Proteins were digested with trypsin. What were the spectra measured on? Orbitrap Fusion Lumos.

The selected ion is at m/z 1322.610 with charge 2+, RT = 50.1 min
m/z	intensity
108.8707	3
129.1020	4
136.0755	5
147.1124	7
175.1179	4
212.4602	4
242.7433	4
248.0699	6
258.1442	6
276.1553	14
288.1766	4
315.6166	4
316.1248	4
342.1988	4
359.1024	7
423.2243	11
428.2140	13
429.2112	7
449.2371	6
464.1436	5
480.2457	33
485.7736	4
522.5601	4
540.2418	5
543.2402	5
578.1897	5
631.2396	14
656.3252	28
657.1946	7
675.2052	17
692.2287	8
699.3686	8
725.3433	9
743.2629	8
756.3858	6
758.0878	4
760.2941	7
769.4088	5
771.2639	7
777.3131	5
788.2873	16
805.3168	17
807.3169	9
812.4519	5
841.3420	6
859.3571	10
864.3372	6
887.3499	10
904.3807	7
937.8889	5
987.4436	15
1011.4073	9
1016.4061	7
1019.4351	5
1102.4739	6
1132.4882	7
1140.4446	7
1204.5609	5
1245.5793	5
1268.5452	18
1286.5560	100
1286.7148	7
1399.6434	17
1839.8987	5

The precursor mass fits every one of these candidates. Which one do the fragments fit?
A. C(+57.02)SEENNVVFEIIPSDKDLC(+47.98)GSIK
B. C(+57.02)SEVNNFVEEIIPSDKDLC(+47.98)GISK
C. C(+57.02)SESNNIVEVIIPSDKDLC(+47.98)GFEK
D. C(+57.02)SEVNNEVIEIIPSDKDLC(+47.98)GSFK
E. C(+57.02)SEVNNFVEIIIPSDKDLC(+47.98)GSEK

C, sequence C(+57.02)SESNNIVEVIIPSDKDLC(+47.98)GFEK. The number of matched b and y ions is 2 for A, 2 for B, 19 for C, 3 for D and 3 for E.

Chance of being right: 90%
Peaks accounted for: y1 (147.1124); y2 (276.1553); y3 (423.2243); y4 (480.2457); y5 (631.2396); y7 (859.3571); y8 (987.4436); y9 (1102.4739); y11 (1286.5560); y12 (1399.6434); y16 (1839.8987); b2 (248.0699); b4 (464.1436); b5 (578.1897); b6 (692.2287); b7 (805.3168); b8 (904.3807); b10 (1132.4882); b11 (1245.5793); y1-H2O (129.1020); y2-H2O (258.1442); y7-H2O (841.3420); y11-H2O (1268.5452); b3-H2O (359.1024); b6-NH3 (675.2052); b7-NH3 (788.2873); b8-NH3 (887.3499); b9-NH3 (1016.4061); internal-SNN (316.1248); internal-PSDK (428.2140); internal-SNNI (429.2112); internal-PSDKD (543.2402); internal-PSDKDL (656.3252)